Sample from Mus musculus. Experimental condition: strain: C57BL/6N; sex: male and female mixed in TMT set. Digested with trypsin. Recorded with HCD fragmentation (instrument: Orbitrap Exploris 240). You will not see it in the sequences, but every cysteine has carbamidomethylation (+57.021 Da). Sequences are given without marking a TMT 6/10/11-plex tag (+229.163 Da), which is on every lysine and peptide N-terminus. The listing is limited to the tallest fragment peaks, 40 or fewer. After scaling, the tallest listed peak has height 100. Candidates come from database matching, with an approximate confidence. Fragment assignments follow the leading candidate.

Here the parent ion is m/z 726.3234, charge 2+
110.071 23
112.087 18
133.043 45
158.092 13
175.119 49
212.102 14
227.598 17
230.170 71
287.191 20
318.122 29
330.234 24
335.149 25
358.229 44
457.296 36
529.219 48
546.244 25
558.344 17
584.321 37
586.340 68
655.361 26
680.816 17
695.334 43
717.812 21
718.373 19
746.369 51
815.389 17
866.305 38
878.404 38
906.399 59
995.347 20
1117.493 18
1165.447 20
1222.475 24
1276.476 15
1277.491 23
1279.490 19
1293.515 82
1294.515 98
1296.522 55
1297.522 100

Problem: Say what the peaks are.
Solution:
ion	m/z
imm(R-NH3)	112.087
imm(C(cam))	133.043
y1-NH3	158.092
y1	175.119
internal PN	212.102
tag ion	230.170
b1	287.191
y2-NH3	318.122
a2	330.234
y2	335.149
b2	358.229
b3	457.296
y4-NH3	529.219
y4	546.244
a4	558.344
b4	586.340
parent-NH3 2+	717.812
a5	718.373
b5	746.369
y6	866.305
a6	878.404
b6	906.399
y7	995.347
b8	1117.493
y9	1165.447

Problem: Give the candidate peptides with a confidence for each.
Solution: {"GAVECCPNCR": 0.99}

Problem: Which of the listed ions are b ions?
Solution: b1, b2, b3, b4, b5, b6 and b8.

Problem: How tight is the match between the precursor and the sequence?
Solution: Against the calculated m/z of 726.3232, the error is +0.3 ppm.

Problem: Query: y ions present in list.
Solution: y1, y2, y4, y6, y7 and y9.

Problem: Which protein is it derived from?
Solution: DnaJ homolog subfamily A member 1 (Dnaja1, P63037), residues 145 to 154.